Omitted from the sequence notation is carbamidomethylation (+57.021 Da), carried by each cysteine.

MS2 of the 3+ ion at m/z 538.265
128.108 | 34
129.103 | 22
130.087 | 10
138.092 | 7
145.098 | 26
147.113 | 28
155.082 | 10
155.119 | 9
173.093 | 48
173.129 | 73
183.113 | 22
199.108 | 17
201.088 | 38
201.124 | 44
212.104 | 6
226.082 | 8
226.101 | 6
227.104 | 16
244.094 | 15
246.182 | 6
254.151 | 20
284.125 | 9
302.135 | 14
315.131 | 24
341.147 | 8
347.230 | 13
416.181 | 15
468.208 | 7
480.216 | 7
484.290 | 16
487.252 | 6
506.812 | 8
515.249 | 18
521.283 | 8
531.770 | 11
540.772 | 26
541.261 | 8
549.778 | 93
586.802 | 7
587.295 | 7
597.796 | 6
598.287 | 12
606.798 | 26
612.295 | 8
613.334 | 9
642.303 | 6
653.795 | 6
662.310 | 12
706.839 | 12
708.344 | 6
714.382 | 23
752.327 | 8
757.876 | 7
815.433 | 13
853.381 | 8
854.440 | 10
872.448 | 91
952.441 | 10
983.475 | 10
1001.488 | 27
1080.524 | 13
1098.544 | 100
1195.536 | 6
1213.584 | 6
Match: VTAENPEGTTEHTVK, probability 99%
Modifications: none; Theoretical neutral mass: 1611.7740 Da; Share of listed intensity explained: 85%; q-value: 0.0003; Neutral mass: 1611.773 Da
Assignments: y1-H2O = 129.103 | y1-NH3 = 130.087 | internal TA-CO = 145.098 | y1 = 147.113 | internal TA-H2O = 155.082 | internal TA = 173.093 | a2 = 173.129 | b2-H2O = 183.113 | internal PE-CO = 199.108 | internal AE = 201.088 | b2 = 201.124 | internal NP = 212.104 | internal EN-H2O = 226.082 | internal PE = 227.104 | internal EN = 244.094 | y2 = 246.182 | b3-H2O = 254.151 | internal PEG = 284.125 | internal TAE = 302.135 | internal AEN = 315.131 | internal ENP = 341.147 | y3 = 347.230 | internal TAEN = 416.181 | y4 = 484.290 | a5 = 487.252 | b5 = 515.249 | y10-H2O 2+ = 540.772 | y10-NH3 2+ = 541.261 | y10 2+ = 549.778 | y11-H2O 2+ = 597.796 | y11-NH3 2+ = 598.287 | y11 2+ = 606.798 | b6 = 612.295 | y5 = 613.334 | y12-H2O 2+ = 662.310 | y13 2+ = 706.839 | y6 = 714.382 | y7 = 815.433 | y8-H2O = 854.440 | y8 = 872.448 | y9-H2O = 983.475 | y9 = 1001.488 | y10-H2O = 1080.524 | y10 = 1098.544

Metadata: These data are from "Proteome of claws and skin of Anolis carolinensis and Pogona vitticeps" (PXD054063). Species in the dataset: Anolis carolinensis and Pogona vitticeps. Experimental condition: material: back skin. The proteins were cleaved with trypsin. Recorded with HCD fragmentation (instrument: Orbitrap Exploris 480).